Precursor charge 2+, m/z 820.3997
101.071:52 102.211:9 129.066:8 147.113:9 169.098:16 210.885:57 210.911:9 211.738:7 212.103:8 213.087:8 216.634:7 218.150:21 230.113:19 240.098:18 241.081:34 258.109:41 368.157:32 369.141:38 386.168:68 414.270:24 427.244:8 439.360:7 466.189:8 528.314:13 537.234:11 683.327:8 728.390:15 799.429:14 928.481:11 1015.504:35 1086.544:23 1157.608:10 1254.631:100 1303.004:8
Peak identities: 101.071 a1 | 147.113 y1 | 169.098 int. PA | 212.103 int. NP | 218.150 y2 | 230.113 a2 | 240.098 b2-H2O | 241.081 b2-NH3 | 258.109 b2 | 368.157 b3-H2O | 369.141 b3-NH3 | 386.168 b3 | 414.270 y4 | 466.189 b4-NH3 | 528.314 y5 | 537.234 b5-NH3 | 728.390 y7 | 799.429 y8 | 928.481 y9 | 1015.504 y10 | 1086.544 y11 | 1254.631 y13
Call: QEQPAASEAAENPVAK 0.99
Chemical formula: C68H110N20O27 | Calculated monoisotopic mass: 1638.7849 Da | Precursor error: -0.0 ppm | Explained intensity: 81% | Backbone bonds with an ion: 11 of 15 | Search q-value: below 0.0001 | Measured neutral mass: 1638.785 Da | Order not shown by the fragments: Q1-E2, P4-A5, A10-E11, P13-V14

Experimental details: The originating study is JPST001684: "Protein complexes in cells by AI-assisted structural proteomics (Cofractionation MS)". organism=Bacillus subtilis subsp. subtilis str. 168. The sample: strain: 168. The digesting enzyme was trypsin. Acquisition was done on Q Exactive.